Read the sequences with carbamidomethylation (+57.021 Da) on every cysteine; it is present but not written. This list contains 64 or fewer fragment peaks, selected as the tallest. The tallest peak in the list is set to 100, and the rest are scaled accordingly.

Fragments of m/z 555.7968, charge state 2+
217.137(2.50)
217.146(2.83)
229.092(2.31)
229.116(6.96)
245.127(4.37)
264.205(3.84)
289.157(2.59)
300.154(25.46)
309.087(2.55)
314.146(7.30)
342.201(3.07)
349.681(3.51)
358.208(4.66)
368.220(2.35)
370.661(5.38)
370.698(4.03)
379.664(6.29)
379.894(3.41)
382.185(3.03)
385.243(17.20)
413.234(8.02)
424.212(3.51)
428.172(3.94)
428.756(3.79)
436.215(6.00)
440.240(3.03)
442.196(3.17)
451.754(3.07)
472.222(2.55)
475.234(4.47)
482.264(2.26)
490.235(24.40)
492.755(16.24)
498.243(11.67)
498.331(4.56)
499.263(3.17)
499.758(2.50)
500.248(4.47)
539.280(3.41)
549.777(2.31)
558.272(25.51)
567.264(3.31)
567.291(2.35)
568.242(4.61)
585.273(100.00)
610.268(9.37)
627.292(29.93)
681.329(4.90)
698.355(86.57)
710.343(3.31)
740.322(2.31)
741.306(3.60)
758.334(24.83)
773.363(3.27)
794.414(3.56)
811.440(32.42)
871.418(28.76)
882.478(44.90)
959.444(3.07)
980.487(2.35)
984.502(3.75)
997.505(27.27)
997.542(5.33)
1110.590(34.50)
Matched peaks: y4 498.243, y5 +S 585.273, y6 +I 698.355, y6++ 349.681, y7 +L 811.440, y8 +A 882.478, y9 +D 997.505, y9++ 499.263, b2 +ID 229.116, b3 +A 300.154, b4 +L 413.234, y5-H2O 567.264, y5-NH3 568.242, y6-NH3 681.329, y7-NH3 794.414, y9-NH3 980.487, a4 385.243, parent 1110.590
Peptide call: IDALISGHER 99%
Modified residues: none
Calculated monoisotopic mass: 1109.5829 Da
Precursor mass error: -3.5 ppm
Explained intensity: 58%
Backbone bonds with an ion: 6 of 9
Observed mass: 1109.579 Da
Residues the ladder does not order: G7-R10

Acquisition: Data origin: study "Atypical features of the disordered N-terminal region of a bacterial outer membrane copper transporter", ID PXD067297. Organism(s): Caulobacter vibrioides NA1000. Experimental condition: strain: NA1000; medium: PYE. Digestion: trypsin. MS used: timsTOF Pro.